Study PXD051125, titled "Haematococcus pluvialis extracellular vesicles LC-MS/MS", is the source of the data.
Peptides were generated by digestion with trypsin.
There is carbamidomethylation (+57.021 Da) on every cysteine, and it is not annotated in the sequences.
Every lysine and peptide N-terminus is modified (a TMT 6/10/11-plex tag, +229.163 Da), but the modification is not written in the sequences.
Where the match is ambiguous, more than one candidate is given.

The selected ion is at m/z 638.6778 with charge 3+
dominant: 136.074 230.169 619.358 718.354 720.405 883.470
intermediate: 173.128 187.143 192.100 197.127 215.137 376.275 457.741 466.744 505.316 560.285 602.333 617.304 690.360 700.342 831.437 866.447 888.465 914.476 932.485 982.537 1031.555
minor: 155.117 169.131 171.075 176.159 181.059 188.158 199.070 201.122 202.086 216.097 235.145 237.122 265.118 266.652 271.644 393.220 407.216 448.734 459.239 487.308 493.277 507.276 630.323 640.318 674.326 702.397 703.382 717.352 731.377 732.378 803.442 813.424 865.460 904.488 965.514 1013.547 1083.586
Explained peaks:
Imm-Y	136.074
int TV-CO	173.128
int TL-CO	187.143
int TL-H2O	197.127
int TV	201.122
int TL	215.137
int NT	216.097
cleaved tag	230.169
int YT-CO	237.122
int YT	265.118
y(1)	376.275
b(2)	459.239
y(2)-H2O	487.308
y(2)	505.316
b(3)	560.285
y(3)-NH3	602.333
b(4)	617.304
y(3)	619.358
a(5)	690.360
b(5)-H2O	700.342
y(4)-H2O	702.397
y(4)-NH3	703.382
b(5)	718.354
y(4)	720.405
a(6)	803.442
b(6)-H2O	813.424
b(6)	831.437
y(5)-H2O	865.460
y(5)-NH3	866.447
y(5)	883.470
a(7)	904.488
b(7)-H2O	914.476
b(7)	932.485
y(6)-NH3	965.514
y(6)	982.537
b(8)-H2O	1013.547
b(8)	1031.555
y(7)	1083.586
Sequence: DNTGTLTVYTNEK (very strong)
Elemental formula: C77[13C]8H138N18[15N]2O29